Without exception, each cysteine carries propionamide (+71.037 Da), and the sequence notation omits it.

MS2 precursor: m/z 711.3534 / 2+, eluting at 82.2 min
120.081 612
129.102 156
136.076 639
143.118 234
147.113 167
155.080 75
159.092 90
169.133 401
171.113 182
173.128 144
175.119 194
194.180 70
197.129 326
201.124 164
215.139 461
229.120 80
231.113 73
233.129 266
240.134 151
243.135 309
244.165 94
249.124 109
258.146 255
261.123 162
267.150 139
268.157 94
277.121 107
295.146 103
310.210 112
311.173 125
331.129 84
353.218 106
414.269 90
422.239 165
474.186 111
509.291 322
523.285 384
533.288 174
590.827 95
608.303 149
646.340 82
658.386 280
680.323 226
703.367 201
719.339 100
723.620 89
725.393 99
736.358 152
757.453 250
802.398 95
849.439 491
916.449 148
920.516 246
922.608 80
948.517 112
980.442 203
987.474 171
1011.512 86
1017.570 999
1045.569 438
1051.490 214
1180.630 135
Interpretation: GISLANWM(ox)CLAR, high
Intensity explained: 17%
Bonds covered: 7 of 11
Measured neutral mass: 1420.692 Da
Order taken from the database: G1-I2, N6-W7, C9-A11
Peak identities: [(258.146, "b3+"), (143.118, "a2+"), (680.323, "y5+"), (1051.490, "y8+"), (980.442, "y7+"), (175.119, "y1+"), (171.113, "b2+"), (533.288, "y4+"), (240.134, "b3-H2O+"), (916.449, "y7-CH4SO+"), (353.218, "b4-H2O+"), (159.092, "imm W")]

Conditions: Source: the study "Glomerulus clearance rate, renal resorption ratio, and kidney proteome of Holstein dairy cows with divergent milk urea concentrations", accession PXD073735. Species sampled: Bos taurus. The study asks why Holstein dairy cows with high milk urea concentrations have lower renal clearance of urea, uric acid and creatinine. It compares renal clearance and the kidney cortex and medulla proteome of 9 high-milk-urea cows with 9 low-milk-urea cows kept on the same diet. Recorded for this sample: strain: German Holstein; material: kidney cortex and medulla; medium: total mixed ration, 15% crude protein. Protease for the digest: trypsin. The data come from Q Exactive HF.